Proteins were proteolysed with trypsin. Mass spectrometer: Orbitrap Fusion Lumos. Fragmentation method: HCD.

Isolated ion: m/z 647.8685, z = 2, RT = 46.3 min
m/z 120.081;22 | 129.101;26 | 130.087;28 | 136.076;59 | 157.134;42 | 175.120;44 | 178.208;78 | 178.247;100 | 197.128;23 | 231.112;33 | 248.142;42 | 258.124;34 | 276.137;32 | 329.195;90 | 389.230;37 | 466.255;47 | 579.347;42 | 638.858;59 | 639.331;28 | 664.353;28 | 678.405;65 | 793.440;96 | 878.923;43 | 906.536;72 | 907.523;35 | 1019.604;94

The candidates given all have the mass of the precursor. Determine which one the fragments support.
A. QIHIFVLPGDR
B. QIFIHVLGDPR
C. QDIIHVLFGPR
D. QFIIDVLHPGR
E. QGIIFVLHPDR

D = QFIIDVLHPGR.

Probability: 0.99
Peaks accounted for:
120.081 → immonium F
175.120 → y(1)
248.142 → a(2)
258.124 → b(2)-H2O
276.137 → b(2)
329.195 → y(3)
466.255 → y(4)
579.347 → y(5)
638.858 → p-H2O^2
678.405 → y(6)
793.440 → y(7)
906.536 → y(8)
1019.604 → y(9)